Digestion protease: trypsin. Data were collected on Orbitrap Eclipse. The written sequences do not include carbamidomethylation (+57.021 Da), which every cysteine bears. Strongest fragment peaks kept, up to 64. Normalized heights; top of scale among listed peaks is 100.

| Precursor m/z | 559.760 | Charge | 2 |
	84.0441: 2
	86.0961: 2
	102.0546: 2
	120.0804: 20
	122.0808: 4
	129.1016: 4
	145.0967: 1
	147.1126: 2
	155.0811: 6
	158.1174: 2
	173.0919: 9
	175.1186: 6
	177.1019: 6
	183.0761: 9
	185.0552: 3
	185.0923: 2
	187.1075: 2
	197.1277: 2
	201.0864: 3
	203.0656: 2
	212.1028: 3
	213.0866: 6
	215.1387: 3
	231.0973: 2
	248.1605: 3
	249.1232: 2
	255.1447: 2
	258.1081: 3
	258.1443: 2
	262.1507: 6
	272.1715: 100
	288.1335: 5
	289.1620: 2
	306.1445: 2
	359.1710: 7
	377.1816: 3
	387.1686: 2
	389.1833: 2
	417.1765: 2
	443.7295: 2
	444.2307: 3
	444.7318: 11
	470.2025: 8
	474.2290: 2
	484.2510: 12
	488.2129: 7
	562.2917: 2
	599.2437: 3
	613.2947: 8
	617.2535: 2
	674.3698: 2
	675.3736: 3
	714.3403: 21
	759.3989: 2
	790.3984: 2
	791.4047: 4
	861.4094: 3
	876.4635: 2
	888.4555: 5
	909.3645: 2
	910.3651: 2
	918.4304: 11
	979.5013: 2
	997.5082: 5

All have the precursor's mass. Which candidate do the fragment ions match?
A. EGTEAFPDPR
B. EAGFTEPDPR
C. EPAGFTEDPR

Final answer: B, EAGFTEPDPR.

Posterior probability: 0.99
Peak identities: 272.1715 -> y(2), 714.3403 -> y(6), 120.0804 -> Imm-F, 484.2510 -> y(4), 918.4304 -> y(8), 173.0919 -> a(2), 183.0761 -> b(2)-H2O, 613.2947 -> y(5), 488.2129 -> b(5)-H2O, 213.0866 -> PD internal, 175.1186 -> y(1), 288.1335 -> GFT-H2O internal, 861.4094 -> y(7), 258.1081 -> b(3), 201.0864 -> b(2), 377.1816 -> AGFT internal, 255.1447 -> y(2)-NH3, 231.0973 -> TE internal, 617.2535 -> b(6)-H2O, 306.1445 -> GFT internal, 102.0546 -> a(1), 387.1686 -> b(4)-H2O, 249.1232 -> FT internal, 84.0441 -> Imm-E-H2O, 185.0923 -> PD-CO internal